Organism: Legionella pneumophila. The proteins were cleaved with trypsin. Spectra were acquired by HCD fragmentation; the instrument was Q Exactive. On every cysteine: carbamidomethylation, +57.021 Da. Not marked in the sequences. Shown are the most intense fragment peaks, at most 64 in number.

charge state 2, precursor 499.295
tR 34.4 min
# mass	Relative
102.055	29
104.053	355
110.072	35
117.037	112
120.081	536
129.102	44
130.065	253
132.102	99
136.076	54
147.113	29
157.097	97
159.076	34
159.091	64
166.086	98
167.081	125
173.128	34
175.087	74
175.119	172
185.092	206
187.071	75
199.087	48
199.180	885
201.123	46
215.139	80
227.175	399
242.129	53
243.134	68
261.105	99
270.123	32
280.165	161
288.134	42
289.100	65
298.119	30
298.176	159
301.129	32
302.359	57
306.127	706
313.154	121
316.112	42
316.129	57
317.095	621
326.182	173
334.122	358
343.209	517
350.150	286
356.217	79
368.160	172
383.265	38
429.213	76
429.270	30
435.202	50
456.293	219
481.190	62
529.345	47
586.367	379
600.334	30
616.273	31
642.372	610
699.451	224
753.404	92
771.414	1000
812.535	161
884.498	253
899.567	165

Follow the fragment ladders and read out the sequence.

The 2+ precursor at m/z 499.295 corresponds to a neutral mass of 996.575 Da.

y series, read from the C-terminus, beginning at water plus a proton (19.018):
y1 175.119: +156.101 = R
y3 343.209: +168.090 = a gap that could be A + P
y4 456.293: +113.084 = L/I
y5 642.372: +186.079 = W
y6 771.414: +129.042 = E
y7 884.498: +113.084 = L/I
The gap from the last y ion to the whole peptide (MH+) is 113.08, which corresponds to L/I

Stepping through the b ions from the N-terminus, beginning from a proton (1.007):
b2 227.175: +226.168 = possibly L/I + L/I
b3 356.217: +129.042 = E

Together the steps give LLEWL[168.090 Da]R, with each open stretch written as its mass. Any L could be I.

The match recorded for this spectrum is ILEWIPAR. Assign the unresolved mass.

168.090 Da is PA, whose residues add up to 168.090.
The whole peptide comes to 996.576 Da, against 996.575 measured.

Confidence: confident, 99%
Assigned peaks: {"Imm-E": 102.055, "Imm-W": 159.091, "y1": 175.119, "a2": 199.180, "b2": 227.175, "y3-NH3": 326.182, "y3": 343.209, "b3": 356.217, "internal LEW": 429.213, "y4": 456.293, "y5": 642.372, "y6-H2O": 753.404, "y6": 771.414, "y7": 884.498}